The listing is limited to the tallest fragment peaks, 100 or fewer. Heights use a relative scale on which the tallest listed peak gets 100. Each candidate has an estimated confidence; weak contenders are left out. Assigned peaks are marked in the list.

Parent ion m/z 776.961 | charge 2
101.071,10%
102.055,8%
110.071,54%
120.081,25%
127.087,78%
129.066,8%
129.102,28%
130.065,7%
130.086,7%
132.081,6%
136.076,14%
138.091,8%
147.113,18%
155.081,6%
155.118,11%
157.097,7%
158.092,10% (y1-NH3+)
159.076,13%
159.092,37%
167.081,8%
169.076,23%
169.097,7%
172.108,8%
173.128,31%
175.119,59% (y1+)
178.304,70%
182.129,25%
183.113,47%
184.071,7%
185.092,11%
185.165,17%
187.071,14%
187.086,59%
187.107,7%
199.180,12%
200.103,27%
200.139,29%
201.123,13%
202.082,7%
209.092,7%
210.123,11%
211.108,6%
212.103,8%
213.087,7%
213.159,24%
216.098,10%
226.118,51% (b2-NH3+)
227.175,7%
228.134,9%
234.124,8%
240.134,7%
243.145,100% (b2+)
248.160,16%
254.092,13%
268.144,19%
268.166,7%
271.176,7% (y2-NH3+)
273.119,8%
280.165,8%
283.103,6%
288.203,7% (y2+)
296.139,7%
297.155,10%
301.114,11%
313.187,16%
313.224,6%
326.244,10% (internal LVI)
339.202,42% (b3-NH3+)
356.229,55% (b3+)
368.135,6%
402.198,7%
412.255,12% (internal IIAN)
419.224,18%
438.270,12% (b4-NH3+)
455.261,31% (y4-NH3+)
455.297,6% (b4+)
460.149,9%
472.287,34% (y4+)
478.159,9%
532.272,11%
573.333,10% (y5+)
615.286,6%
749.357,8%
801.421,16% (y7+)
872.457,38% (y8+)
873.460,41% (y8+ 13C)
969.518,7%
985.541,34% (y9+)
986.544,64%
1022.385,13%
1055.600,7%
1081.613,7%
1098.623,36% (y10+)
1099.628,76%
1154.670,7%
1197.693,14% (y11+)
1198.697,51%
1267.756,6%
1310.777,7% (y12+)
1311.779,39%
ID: AK[Carbamyl]LVIIANNTPSLR [0.65]; alternatively [Carbamyl]-AKLVIIANNTPSLR [0.20]
The doubt is over which residue is modified.
Protein's organism: Scylla paramamosain; Precursor neutral mass: 1551.907 Da

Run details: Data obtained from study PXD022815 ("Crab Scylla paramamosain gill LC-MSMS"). Taxon: Scylla paramamosain. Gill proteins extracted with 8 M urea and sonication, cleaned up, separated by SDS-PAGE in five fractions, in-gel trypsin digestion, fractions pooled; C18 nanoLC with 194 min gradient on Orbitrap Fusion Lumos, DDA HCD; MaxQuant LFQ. Digestion enzyme: trypsin. Instrument: Orbitrap Fusion Lumos, HCD.